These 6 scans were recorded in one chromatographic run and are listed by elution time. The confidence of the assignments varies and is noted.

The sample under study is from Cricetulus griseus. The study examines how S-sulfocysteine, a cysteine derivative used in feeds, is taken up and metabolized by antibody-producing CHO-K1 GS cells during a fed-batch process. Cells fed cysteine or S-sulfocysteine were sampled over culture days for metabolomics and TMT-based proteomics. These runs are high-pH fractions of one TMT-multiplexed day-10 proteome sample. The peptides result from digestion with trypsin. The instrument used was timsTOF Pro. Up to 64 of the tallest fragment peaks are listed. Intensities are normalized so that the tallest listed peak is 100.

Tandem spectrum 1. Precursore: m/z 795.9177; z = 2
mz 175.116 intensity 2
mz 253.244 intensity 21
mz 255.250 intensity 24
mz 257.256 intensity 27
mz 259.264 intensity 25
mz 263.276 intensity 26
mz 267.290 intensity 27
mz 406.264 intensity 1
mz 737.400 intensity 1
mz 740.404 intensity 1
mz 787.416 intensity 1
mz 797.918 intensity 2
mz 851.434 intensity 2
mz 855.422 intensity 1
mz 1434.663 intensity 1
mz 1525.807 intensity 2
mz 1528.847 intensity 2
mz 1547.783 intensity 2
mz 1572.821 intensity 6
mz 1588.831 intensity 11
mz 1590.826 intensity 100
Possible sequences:
#1 (+304.21)-TGSSVDC(+57.02)EK(+304.21)	90%
Peak assignments: 1590.826 precursor+; 851.434 b6+; 855.422 y4+; 787.416 precursor-NH3++; 406.264 b1+; 740.404 y3+

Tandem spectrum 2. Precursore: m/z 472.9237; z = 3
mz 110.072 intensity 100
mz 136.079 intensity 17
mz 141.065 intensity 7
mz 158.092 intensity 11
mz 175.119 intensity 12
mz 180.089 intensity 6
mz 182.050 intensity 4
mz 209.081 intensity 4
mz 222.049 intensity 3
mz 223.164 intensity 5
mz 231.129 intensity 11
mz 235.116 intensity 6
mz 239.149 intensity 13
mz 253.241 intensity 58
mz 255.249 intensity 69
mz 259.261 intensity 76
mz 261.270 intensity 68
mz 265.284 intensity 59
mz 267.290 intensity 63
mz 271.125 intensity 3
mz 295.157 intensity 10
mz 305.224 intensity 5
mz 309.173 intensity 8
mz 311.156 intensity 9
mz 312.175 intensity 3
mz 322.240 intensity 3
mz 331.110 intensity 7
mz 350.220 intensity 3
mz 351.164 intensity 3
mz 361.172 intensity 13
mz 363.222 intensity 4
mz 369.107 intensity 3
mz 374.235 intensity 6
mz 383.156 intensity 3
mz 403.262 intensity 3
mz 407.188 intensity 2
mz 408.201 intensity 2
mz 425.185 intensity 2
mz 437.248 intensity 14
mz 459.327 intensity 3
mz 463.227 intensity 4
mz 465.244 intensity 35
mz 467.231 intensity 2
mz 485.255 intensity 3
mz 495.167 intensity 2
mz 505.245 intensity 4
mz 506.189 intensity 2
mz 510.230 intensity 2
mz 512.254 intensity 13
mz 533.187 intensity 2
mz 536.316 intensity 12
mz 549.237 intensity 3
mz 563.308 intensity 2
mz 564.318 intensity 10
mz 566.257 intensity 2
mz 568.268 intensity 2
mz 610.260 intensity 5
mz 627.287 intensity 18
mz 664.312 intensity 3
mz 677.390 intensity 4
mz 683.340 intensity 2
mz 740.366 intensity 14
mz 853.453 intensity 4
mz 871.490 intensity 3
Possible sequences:
#1 (+304.21)-C(+57.02)VIIDEAHR	99%
Peak assignments: 110.072 imm(H); 465.244 b1+; 627.287 y5+; 437.248 a1+; 740.366 y6+; 512.254 y4+; 175.119 y1+; 536.316 a2+; 158.092 y1-NH3+; 564.318 b2+; 295.157 y2-NH3+; 610.260 y5-NH3+; 677.390 b3+; 853.453 y7+; 312.175 y2+

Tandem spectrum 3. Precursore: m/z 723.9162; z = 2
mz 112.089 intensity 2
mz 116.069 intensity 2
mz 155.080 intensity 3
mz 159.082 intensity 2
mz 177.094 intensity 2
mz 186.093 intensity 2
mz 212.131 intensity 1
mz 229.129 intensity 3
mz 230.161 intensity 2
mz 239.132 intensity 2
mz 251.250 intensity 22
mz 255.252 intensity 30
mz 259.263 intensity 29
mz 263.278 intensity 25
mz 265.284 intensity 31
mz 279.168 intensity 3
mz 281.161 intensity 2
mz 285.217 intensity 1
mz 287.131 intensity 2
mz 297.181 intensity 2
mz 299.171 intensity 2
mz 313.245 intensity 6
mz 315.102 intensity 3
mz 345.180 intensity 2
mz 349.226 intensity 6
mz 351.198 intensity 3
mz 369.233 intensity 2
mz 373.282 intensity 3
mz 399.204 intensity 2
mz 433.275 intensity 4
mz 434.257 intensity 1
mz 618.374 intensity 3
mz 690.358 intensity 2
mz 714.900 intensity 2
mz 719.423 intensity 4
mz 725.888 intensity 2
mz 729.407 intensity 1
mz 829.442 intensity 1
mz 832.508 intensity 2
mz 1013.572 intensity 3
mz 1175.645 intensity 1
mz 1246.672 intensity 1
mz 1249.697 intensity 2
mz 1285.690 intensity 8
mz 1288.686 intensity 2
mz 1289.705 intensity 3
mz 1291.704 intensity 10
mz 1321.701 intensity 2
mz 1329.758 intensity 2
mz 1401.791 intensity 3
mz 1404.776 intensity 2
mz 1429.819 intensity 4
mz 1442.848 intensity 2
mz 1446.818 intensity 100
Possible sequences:
#1 (+304.21)-EALTLANGTPR	90%
Peak assignments: 1446.818 precursor+; 719.423 b4+; 618.374 b3+; 1013.572 y10+; 832.508 b5+; 714.900 precursor-H2O++; 829.442 y8+; 434.257 b1+; 1175.645 b9+

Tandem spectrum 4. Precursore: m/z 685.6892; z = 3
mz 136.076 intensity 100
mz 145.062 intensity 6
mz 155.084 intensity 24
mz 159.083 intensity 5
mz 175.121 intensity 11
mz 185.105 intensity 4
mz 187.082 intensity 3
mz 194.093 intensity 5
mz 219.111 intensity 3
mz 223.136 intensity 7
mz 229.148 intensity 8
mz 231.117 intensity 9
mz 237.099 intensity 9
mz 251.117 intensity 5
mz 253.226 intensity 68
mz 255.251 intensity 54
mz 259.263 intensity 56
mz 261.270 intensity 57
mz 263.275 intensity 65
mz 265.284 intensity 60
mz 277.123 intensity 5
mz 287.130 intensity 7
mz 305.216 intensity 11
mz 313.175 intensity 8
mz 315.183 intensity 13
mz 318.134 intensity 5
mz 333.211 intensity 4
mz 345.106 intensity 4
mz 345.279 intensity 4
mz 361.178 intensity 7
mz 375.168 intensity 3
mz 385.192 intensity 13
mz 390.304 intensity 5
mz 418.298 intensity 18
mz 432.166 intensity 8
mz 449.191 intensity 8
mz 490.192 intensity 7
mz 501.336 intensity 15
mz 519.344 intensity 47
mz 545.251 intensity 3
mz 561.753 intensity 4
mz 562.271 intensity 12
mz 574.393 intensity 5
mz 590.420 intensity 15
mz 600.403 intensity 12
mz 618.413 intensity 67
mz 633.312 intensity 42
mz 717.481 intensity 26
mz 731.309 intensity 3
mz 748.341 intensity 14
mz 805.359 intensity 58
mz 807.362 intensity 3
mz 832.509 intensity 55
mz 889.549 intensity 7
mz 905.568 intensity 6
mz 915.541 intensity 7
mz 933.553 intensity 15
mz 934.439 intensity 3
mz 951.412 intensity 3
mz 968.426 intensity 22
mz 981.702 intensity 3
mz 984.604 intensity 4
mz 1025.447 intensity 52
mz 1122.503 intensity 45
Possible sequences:
#1 (+304.21)-LTVVDTPGYGDAINC(+57.02)R	99%
Peak assignments: 136.076 imm(Y); 618.413 b3+; 805.359 y7+; 832.509 b5+; 1025.447 y9+; 519.344 b2+; 1122.503 y10+; 633.312 y5+; 717.481 b4+; 968.426 y8+; 418.298 b1+; 933.553 b6+; 590.420 a3+; 501.336 b2-H2O+; 748.341 y6+; 562.271 y4+; 600.403 b3-H2O+; 305.216 tag ion; 175.121 y1+; 449.191 y3+; 432.166 y3-NH3+; 915.541 b6-H2O+; 490.192 internal-PGYGD; 390.304 a1+; 561.753 y10++; 731.309 y6-NH3+; 545.251 y4-NH3+; 375.168 internal-PGYG

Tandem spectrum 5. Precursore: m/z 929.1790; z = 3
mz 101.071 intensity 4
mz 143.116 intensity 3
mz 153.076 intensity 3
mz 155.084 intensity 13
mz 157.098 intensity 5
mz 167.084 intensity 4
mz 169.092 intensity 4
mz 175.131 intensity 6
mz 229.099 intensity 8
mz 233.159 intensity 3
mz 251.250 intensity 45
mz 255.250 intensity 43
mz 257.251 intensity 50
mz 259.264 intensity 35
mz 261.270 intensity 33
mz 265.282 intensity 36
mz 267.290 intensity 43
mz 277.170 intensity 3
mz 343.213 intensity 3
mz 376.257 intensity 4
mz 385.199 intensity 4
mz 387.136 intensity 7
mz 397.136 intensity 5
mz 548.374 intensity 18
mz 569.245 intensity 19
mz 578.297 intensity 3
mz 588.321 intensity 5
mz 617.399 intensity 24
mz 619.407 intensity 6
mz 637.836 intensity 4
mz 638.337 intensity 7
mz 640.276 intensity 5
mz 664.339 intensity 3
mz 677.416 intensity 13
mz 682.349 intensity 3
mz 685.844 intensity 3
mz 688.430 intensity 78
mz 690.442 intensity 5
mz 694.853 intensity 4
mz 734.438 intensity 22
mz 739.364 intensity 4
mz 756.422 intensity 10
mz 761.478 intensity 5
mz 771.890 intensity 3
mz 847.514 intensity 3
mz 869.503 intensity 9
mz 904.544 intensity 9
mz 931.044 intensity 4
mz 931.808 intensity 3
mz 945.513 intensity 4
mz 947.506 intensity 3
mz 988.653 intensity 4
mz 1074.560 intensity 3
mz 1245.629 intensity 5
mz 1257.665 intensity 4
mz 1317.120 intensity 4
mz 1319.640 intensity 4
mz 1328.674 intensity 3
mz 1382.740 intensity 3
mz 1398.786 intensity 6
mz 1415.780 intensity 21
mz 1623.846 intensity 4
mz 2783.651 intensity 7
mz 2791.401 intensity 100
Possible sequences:
#1 (+304.21)-APDPAITESDSPGVGVAGVAAAPK(+304.21)	90%
Peak assignments: 734.438 y14-NH3++; 548.374 y2+; 756.422 b5+; 869.503 b6+; 619.407 y3+; 588.321 b3+; 690.442 y4+; 761.478 y5+; 376.257 b1+; 1623.846 b14-H2O+

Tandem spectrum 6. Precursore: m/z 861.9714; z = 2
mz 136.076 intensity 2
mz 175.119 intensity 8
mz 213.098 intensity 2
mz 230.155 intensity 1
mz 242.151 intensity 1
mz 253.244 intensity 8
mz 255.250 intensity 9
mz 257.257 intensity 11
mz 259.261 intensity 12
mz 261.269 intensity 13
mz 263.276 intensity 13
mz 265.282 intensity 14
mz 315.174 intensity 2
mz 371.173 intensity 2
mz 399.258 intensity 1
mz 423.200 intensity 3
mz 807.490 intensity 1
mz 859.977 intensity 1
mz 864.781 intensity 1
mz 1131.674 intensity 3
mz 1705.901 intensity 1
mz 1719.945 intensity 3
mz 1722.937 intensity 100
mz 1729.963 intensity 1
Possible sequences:
#1 (+304.21)-DAGIANILTYPDR	60%
Peak assignments: 1722.937 precursor+; 175.119 y1+; 136.076 imm(Y)